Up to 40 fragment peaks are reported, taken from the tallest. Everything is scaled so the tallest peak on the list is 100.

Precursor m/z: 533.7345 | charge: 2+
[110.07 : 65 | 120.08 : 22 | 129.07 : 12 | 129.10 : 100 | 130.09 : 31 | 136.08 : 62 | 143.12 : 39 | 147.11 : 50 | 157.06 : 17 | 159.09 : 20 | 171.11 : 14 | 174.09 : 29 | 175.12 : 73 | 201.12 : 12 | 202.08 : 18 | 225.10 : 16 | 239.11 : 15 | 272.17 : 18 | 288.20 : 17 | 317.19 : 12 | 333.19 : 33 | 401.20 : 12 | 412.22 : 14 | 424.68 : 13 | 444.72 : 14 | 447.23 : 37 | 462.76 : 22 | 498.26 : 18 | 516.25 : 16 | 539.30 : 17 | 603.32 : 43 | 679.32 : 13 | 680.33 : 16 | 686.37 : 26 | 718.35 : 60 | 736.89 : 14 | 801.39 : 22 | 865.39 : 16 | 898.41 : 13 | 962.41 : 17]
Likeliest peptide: NSM[Oxidation]DGVNWK
Certainty: firm, 99%
Elemental formula: C44H67N13O16S; Calculated mass: 1065.4549 Da; Error: -0.5 ppm; Explained intensity: 44%; Bonds covered: 6 of 8; Order not fixed by the main ion series: N1-S2, G5-V6
Peak annotations: 129.10 [y1-H2O]; 130.09 [y1-NH3]; 147.11 [y1]; 159.09 [immonium W]; 174.09 [a2]; 202.08 [b2]; 333.19 [y2]; 424.68 [y7-NH3²⁺]; 447.23 [y3]; 603.32 [y5]; 718.35 [y6]; 801.39 [y7-CH4SO]; 865.39 [y7]

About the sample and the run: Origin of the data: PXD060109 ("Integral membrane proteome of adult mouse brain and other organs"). Species of origin: Mus musculus. Recorded for this sample: genotype: wild type; material: lung; extract: integral membrane fraction (carbonate-extracted); time: adult. Proteins were cut into peptides with trypsin.